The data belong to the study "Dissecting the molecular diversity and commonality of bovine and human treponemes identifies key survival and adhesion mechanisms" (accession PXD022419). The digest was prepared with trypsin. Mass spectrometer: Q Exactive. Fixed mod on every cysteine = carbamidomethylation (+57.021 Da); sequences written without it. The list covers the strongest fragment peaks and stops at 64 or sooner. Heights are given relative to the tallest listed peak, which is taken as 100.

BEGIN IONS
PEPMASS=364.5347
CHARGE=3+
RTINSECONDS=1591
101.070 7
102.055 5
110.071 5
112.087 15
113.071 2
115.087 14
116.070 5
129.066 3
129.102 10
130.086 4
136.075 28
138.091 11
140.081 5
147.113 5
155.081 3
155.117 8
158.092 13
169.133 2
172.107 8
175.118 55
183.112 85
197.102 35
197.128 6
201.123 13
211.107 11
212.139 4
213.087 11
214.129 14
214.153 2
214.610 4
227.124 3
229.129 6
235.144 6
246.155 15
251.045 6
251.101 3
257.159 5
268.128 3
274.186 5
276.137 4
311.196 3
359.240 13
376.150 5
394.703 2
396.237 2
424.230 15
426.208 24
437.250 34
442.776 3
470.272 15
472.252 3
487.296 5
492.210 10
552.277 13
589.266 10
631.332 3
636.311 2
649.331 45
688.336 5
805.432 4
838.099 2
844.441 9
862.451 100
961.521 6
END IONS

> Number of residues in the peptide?
Length: 9 residues.

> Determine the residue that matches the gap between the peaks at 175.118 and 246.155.
Measured gap 71.037 versus residue mass 71.037: a match to alanine (A).

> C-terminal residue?
Arginine [R].

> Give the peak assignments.
imm. Q	101.070
imm. R-NH3	112.087
y1-NH3	158.092
y1	175.118
b2-CH4SO	212.139
y2-NH3	229.129
y2	246.155
b2	276.137
y3	359.240
y4-NH3	470.272
y4	487.296
b4	492.210

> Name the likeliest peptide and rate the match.
M[+15.9949]KTDIQIAR
Posterior probability: 0.99
Apparently also in the isolation window: EVGRPDYVR/3 at m/z 364.19, with y2 274.186, y3 437.250, y4 552.277, y5 649.331, y6 805.432, y7 862.451, y8 961.521